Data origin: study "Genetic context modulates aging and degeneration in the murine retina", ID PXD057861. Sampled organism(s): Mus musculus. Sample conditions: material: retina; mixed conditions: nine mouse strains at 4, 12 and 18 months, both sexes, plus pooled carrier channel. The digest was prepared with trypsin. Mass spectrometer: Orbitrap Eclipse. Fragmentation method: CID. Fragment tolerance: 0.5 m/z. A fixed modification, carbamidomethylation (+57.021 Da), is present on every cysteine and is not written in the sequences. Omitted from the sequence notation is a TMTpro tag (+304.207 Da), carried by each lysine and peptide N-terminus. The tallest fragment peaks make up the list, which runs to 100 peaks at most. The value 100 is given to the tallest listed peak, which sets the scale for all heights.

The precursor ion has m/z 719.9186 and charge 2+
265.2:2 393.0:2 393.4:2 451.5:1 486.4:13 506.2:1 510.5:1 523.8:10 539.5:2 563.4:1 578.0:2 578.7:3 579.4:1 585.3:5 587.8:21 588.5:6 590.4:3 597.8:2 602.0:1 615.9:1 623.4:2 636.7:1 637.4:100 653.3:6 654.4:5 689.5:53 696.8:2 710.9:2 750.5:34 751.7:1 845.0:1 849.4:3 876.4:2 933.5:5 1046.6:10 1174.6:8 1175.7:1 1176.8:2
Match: DGIVPFLQVF 99%
Chemical formula: C64[13C]7H108N12[15N]2O17
Precursor mass error: +2.4 ppm
Share of listed intensity explained: 39%
Taxon: Mus musculus
Order not fixed by the main ion series: D1-I3, V9-F10
Peaks accounted for: b3 590.4, y5 653.3, b4 689.5, y6 750.5, y7 849.4, b6 933.5, b7 1046.6, b8 1174.6, b8 13C 1175.7